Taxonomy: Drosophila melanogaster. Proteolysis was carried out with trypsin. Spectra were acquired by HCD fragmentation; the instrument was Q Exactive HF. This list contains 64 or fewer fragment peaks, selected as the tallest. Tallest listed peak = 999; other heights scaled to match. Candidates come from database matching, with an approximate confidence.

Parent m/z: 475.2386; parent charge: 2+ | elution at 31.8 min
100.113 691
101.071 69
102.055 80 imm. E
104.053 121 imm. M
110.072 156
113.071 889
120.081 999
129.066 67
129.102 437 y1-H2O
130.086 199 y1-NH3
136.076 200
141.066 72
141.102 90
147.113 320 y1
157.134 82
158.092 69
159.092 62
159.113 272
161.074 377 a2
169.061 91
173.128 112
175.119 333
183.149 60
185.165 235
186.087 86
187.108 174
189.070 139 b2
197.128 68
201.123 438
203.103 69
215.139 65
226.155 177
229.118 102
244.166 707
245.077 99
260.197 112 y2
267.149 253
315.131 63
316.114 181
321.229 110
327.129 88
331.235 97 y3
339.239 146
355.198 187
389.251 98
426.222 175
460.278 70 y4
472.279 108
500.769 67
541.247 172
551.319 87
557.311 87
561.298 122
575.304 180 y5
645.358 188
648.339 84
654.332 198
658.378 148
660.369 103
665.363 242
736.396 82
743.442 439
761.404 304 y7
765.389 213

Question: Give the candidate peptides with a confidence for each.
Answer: GMSVDEALK (0.99)
Probable second peptide in the scan: KPLPDNVSVVEPK, charge 3, m/z 474.61; its peaks: b2 at 226.155 | y2 at 244.166 | b3 at 339.239 | y4 at 472.279 | b5 at 551.319 | y6 at 658.378 | b6 at 665.363